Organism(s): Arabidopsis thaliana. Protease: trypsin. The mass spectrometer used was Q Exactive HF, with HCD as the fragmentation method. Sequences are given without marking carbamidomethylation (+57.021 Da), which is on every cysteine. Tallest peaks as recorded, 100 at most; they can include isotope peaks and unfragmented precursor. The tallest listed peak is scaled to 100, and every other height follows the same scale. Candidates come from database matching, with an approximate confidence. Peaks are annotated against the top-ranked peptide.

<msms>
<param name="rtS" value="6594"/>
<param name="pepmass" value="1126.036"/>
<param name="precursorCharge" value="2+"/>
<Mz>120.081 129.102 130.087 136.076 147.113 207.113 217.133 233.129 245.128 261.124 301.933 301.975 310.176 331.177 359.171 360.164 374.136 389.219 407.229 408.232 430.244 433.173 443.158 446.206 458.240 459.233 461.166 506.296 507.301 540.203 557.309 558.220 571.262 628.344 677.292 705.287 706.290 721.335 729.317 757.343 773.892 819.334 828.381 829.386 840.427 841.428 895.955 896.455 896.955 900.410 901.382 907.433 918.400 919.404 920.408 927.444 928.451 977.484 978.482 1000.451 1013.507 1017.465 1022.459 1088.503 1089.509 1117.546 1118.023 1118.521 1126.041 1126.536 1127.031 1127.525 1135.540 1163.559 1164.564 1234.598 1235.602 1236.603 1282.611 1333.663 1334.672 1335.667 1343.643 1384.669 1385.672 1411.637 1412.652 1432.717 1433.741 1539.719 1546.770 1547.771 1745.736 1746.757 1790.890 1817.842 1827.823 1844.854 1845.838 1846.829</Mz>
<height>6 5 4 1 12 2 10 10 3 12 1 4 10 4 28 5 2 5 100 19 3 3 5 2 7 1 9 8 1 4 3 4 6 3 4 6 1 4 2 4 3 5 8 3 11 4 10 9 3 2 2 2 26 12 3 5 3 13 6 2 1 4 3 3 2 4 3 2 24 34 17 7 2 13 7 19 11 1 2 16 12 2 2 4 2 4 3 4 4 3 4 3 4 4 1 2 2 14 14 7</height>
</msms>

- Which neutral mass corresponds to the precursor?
  Evaluating 2 × (m/z − 1.00728) gives 2250.057 Da.

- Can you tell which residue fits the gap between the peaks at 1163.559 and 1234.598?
  Taking the difference yields 71.039, in agreement with alanine (A), residue mass 71.037.

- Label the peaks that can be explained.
  y(1) +K (147.113); y(2) +Y (310.176); y(3) +P (407.229); y(4) +V (506.296); y(7) +GNY (840.427); y(8) +H (977.484); y(9) +W (1163.559); y(10) +A (1234.598); y(11) +V (1333.663); y(13) +NV (1546.770); y(13)²⁺ (773.892); y(15) +PF (1790.890); y(15)²⁺ (895.955); b(3) +(pyro)-QDF (374.136); b(4) +S (461.166); b(5) +P (558.220); b(6) +F (705.287); b(7) +N (819.334); b(8) +V (918.400); b(9) +V (1017.465); b(10) +A (1088.503); b(12) +WH (1411.637); b(16) (1844.854); y(1)-H2O (129.102); y(1)-NH3 (130.087); y(3)-H2O (389.219); b(4)-H2O (443.158); b(5)-H2O (540.203); b(8)-NH3 (901.382); b(9)-NH3 (1000.451); b(16)-NH3 (1827.823); a(4) (433.173); a(6) (677.292); internal-PF-CO (217.133); internal-PY-CO (233.129); internal-PF (245.128); internal-PY (261.124); internal-PFN (359.171); internal-SPFN (446.206); internal-PFNV (458.240); internal-PFNVV (557.309); internal-PFNVVA (628.344); immonium F (120.081); immonium Y (136.076); y(3) iso1 (408.232); y(4) iso1 (507.301); b(6) iso1 (706.290); y(7) iso1 (841.428); y(15)²⁺ iso1 (896.455); y(15)²⁺ iso2 (896.955); b(8) iso1 (919.404); b(8) iso2 (920.408); y(8) iso1 (978.482); b(10) iso1 (1089.509); y(9) iso1 (1164.564); y(10) iso1 (1235.602); y(10) iso2 (1236.603); y(11) iso1 (1334.672); y(11) iso2 (1335.667); b(12) iso1 (1412.652); y(13) iso1 (1547.771)

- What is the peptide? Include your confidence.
  1) (pyro)-QDFSPFNVVAWHGNYVPYK (99%)
Further peaks fit a co-eluting peptide: GVNENSIQEFLDSVSTEEGAK (2+, m/z 1127.03): y(7) (721.335); y(9) (907.433); y(10) (1022.459); y(11) (1135.540); y(12) (1282.611); y(14) (1539.719)